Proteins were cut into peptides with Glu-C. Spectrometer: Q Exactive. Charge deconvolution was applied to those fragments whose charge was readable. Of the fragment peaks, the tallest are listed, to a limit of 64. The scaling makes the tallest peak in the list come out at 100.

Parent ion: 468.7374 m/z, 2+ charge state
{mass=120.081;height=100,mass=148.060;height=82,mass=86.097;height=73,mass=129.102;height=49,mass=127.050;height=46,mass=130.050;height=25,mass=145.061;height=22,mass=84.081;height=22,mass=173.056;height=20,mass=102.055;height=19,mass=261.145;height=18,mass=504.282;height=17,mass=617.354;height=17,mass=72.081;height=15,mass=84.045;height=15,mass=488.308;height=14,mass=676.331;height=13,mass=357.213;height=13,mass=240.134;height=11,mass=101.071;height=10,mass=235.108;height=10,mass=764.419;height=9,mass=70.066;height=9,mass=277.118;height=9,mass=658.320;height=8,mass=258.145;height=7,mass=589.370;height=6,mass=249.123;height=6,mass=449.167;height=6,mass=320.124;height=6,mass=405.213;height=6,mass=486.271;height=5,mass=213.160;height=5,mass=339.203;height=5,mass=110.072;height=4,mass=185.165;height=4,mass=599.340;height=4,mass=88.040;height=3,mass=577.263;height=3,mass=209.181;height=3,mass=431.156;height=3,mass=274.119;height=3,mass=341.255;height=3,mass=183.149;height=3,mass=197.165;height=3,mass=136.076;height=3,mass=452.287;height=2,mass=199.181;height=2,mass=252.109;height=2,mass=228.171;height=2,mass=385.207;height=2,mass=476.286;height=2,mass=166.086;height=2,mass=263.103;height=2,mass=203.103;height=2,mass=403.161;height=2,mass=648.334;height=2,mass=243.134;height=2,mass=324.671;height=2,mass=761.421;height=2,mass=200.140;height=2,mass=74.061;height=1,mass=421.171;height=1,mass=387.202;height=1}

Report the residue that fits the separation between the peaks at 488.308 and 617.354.
A difference of 129.046 is observed; it matches glutamate (E), residue mass 129.043.

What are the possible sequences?
1. GDFEKVLE: 0.99

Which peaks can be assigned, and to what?
imm. V = 72.081; imm. E-H2O = 84.045; imm. K-NH3 = 84.081; imm. L/I = 86.097; imm. D = 88.040; imm. E = 102.055; imm. F = 120.081; y1-H2O = 130.050; a2 = 145.061; y1 = 148.060; b2 = 173.056; int. VL-CO = 185.165; int. VL = 213.160; int. KV = 228.171; int. DF-CO = 235.108; int. EK-H2O = 240.134; y2-H2O = 243.134; int. FE-CO = 249.123; int. EK = 258.145; y2 = 261.145; int. DF = 263.103; int. FE = 277.118; b3 = 320.124; int. EKV-H2O = 339.203; int. KVL = 341.255; int. EKV = 357.213; int. FEK-H2O = 387.202; int. FEK = 405.213; a4 = 421.171; b4-H2O = 431.156; b4 = 449.167; y4 = 488.308; int. FEKV = 504.282; b5 = 577.263; y5-H2O = 599.340; y5 = 617.354; a6 = 648.334; b6-H2O = 658.320; b6 = 676.331; y6 = 764.419

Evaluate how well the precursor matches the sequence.
Calculated m/z: 468.7373; error: +0.3 ppm.